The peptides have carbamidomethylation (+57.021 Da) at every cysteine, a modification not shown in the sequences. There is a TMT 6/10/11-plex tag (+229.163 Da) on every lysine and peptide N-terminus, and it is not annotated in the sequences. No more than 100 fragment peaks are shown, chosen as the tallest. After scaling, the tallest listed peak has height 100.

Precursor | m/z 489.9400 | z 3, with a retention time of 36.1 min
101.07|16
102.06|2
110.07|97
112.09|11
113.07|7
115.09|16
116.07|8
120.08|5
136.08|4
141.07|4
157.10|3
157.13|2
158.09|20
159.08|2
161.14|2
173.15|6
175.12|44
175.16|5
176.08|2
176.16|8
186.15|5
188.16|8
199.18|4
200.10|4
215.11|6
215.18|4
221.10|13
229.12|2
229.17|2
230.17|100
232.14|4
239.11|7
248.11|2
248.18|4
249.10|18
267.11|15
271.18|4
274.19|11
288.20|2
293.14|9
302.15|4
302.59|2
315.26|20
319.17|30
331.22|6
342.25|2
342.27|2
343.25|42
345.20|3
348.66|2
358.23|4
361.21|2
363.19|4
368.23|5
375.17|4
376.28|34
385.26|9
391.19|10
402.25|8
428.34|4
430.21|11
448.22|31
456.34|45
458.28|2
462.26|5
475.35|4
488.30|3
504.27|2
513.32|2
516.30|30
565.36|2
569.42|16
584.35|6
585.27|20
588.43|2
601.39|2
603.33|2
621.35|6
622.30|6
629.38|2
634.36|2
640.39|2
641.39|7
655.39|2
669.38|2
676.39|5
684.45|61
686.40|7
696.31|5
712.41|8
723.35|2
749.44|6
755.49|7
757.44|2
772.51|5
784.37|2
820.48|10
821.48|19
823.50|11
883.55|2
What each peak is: [(101.07, "Imm-Q"), (102.06, "Imm-E"), (110.07, "Imm-H"), (112.09, "Imm-R-NH3"), (158.09, "y1-NH3"), (175.12, "y1"), (200.10, "int. AQ"), (215.11, "y2-NH3"), (229.12, "int. LD"), (230.17, "cleaved tag"), (232.14, "y2"), (239.11, "int. HE-CO"), (249.10, "int. HE-H2O"), (267.11, "int. HE"), (293.14, "y5^2"), (302.15, "y3-NH3"), (315.26, "a1"), (319.17, "y3"), (343.25, "b1"), (348.66, "y6-NH3^2"), (428.34, "a2"), (430.21, "y4-H2O"), (448.22, "y4"), (456.34, "b2"), (569.42, "b3"), (585.27, "y5"), (684.45, "b4"), (696.31, "y6-NH3"), (755.49, "b5"), (784.37, "y7"), (883.55, "b6")]
Top hit: ILLDAQHESGR
Estimated probability: 90%
PTMs: only the fixed ones
Elemental formula: C60[13C]4H107N18[15N]O20
Theoretical neutral mass: 1466.8044 Da
Intensity explained: 63%
Cleavages seen: 10 of 10
Source protein: BCL2/adenovirus E1B 19 kDa protein-interacting protein 3 (Bnip3, O55003)
Residues: 40-50
Protein's organism: Mus musculus
Observed mass: 1466.798 Da
Residues the ladder does not order: none

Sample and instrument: Taxonomy: Mus musculus. Recorded for this sample: material: skeletal muscle. Digestion enzyme: trypsin. Mass spectrometer used: Q Exactive HF.